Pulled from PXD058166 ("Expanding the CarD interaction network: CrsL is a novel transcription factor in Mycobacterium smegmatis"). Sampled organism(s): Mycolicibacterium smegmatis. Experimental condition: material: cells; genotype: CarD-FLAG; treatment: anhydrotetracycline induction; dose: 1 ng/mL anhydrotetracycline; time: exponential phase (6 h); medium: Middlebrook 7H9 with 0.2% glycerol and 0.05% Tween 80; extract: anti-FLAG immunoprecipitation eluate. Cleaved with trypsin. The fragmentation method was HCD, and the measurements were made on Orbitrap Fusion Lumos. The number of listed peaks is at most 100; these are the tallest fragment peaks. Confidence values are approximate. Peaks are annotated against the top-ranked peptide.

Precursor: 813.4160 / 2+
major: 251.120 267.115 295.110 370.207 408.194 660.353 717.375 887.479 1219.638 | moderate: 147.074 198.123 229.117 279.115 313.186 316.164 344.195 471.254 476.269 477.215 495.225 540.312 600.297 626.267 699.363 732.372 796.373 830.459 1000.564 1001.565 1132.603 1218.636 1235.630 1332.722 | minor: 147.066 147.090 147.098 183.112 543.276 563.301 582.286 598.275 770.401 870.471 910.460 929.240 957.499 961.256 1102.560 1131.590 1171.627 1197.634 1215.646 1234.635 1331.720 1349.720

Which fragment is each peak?
229.117 (y2-H2O), 267.115 (a2), 295.110 (b2), 313.186 (PSK internal), 344.195 (b3-CH4SO), 370.207 (GPSK internal), 408.194 (b3), 476.269 (y4), 477.215 (b4-H2O), 495.225 (b4), 543.276 (PSKTE internal), 563.301 (y5), 598.275 (a5), 626.267 (b5), 660.353 (y6), 699.363 (y7-H2O), 717.375 (y7), 732.372 (b7-CH4SO), 796.373 (b7), 830.459 (y8), 887.479 (y9), 1000.564 (y10), 1218.636 (y12), 1331.720 (y13)

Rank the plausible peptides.
M(ox)FLSMLGIGPSKTEV 0.99

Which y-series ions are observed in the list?
y4, y5, y6, y7, y8, y9, y10, y12 and y13.

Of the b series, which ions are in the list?
b2, b3, b4, b5 and b7.